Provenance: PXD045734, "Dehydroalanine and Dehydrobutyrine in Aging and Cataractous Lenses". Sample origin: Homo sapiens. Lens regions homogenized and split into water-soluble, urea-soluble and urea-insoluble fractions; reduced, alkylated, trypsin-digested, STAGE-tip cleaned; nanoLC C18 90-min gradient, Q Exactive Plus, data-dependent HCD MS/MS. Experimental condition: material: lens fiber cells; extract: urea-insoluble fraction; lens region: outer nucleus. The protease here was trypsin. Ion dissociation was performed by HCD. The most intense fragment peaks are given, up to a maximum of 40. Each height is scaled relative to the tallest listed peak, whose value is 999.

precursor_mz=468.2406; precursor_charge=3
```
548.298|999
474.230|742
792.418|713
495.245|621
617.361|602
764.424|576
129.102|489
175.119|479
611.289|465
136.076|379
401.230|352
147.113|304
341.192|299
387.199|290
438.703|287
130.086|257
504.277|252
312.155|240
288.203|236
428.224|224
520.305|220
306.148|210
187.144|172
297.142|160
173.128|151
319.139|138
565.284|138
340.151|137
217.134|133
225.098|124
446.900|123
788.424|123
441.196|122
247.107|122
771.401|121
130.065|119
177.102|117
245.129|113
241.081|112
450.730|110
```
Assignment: RPFFPFHSPS(fo)R, 75% or RPFFPFHS(fo)PSR, 10%
The doubt is over which residue is modified.
Source protein: Alpha-crystallin B chain (CRYAB, P02511) | Measured neutral mass: 1401.700 Da
Labelled peaks (first sequence): 175.119 [y1], 297.142 [y5-H2O²⁺], 306.148 [y5²⁺], 387.199 [y3], 401.230 [b3], 474.230 [y4], 520.305 [a4], 548.298 [b4], 611.289 [y5], 764.424 [a6], 792.418 [b6]